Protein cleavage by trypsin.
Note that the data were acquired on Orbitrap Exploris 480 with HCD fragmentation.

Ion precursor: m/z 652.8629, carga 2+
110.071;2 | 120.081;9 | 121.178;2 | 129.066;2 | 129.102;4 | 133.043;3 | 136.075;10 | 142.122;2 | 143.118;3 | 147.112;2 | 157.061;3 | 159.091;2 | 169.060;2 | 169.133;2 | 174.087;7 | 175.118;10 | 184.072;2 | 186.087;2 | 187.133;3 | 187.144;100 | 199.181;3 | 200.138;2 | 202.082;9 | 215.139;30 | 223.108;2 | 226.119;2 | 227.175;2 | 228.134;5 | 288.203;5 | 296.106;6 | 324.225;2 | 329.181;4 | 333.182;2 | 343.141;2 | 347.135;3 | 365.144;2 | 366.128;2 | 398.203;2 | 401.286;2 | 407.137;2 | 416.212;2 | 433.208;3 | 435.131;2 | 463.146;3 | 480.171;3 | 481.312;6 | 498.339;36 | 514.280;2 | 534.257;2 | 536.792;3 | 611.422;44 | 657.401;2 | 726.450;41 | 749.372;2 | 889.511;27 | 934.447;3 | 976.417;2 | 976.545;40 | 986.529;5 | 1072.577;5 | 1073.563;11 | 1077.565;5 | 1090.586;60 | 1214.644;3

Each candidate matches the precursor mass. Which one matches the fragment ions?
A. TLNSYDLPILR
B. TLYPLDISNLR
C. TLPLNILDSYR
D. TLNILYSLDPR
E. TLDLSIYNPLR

A = TLNSYDLPILR. In terms of matched b and y ions, the counts are 12 for A, 4 for B, 3 for C, 5 for D and 4 for E.

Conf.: firm
Fragment matches: 136.08 (Y immonium), 174.09 (int. NS-CO), 175.12 (y1), 184.07 (int. NS-H2O), 187.14 (a2), 199.18 (int. IL-CO), 200.14 (int. LN-CO), 202.08 (int. NS), 215.14 (b2), 227.18 (int. IL), 228.13 (int. LN), 288.20 (y2), 324.23 (int. LPI), 329.18 (b3), 347.14 (int. NSY-H2O), 365.14 (int. NSY), 366.13 (int. SYD), 398.20 (b4-H2O), 401.29 (y3), 416.21 (b4), 480.17 (int. NSYD), 481.31 (y4-NH3), 498.34 (y4), 536.79 (y9-H2O++), 611.42 (y5), 726.45 (y6), 889.51 (y7), 976.55 (y8), 1072.58 (y9-H2O), 1073.56 (y9-NH3), 1090.59 (y9)